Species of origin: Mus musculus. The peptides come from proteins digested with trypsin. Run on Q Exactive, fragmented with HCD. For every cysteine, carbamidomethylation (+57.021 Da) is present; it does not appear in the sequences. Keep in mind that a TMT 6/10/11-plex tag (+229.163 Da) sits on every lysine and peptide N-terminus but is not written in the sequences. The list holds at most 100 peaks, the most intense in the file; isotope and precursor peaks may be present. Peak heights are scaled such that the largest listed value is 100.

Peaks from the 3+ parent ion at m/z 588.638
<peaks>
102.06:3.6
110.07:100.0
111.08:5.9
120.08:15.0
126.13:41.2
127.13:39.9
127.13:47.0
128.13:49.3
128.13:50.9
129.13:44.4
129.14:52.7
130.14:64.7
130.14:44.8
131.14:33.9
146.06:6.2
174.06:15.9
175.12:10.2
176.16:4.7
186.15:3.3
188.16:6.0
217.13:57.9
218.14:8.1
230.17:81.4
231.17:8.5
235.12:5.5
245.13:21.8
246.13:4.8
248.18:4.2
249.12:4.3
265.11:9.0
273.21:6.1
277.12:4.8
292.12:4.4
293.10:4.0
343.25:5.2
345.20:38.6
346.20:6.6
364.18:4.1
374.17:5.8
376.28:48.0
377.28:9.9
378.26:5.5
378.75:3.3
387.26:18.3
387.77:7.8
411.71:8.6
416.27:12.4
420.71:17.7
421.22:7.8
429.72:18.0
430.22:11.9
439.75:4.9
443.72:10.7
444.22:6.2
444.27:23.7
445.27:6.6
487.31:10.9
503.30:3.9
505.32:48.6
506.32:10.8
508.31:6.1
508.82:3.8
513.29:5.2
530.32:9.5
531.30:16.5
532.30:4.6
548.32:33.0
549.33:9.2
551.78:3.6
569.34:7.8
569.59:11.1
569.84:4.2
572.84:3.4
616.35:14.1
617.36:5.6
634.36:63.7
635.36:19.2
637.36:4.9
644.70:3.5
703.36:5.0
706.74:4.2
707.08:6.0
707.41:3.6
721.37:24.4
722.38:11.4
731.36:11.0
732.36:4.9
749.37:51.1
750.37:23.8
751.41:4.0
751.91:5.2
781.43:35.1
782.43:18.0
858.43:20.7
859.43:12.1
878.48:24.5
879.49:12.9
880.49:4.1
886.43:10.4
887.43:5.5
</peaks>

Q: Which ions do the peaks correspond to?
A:
mz,ion
376.28,y1+
505.32,y2+
634.36,y3+
781.43,y4+
878.48,y5+
439.75,y5++
345.20,b1+
444.27,b2+
531.30,b3+
749.37,b4+
886.43,b5+
443.72,b5++
487.31,y2-H2O+
616.35,y3-H2O+
513.29,b3-H2O+
731.36,b4-H2O+
416.27,a2+
503.30,a3+
721.37,a4+
858.43,a5+
217.13,int(PF-CO)
235.12,int(HP)
245.13,int(PF)
249.12,int(FE-CO)
277.12,int(FE)
374.17,int(PFE)
102.06,imm(E)
110.07,imm(H)
120.08,imm(F)
230.17,whole tag
126.13,reporter
127.13,reporter
127.13,reporter
128.13,reporter
128.13,reporter
129.13,reporter
129.14,reporter
130.14,reporter
130.14,reporter
131.14,reporter
111.08,imm(H) isotope
218.14,int(PF-CO) isotope
231.17,whole tag isotope
246.13,int(PF) isotope
346.20,b1+ isotope
377.28,y1+ isotope
444.22,b5++ isotope
445.27,b2+ isotope
506.32,y2+ isotope
532.30,b3+ isotope
617.36,y3-H2O+ isotope
635.36,y3+ isotope
722.38,a4+ isotope
732.36,b4-H2O+ isotope
750.37,b4+ isotope
782.43,y4+ isotope
859.43,a5+ isotope
879.49,y5+ isotope
880.49,y5+ 2nd isotope
887.43,b5+ isotope

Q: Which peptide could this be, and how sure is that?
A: DVSW(+31.99)HPFEEK (strong, 90%)

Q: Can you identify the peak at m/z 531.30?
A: The signal at m/z 531.30 is annotated b3+: the first 3 residues (DVS), charge 1+.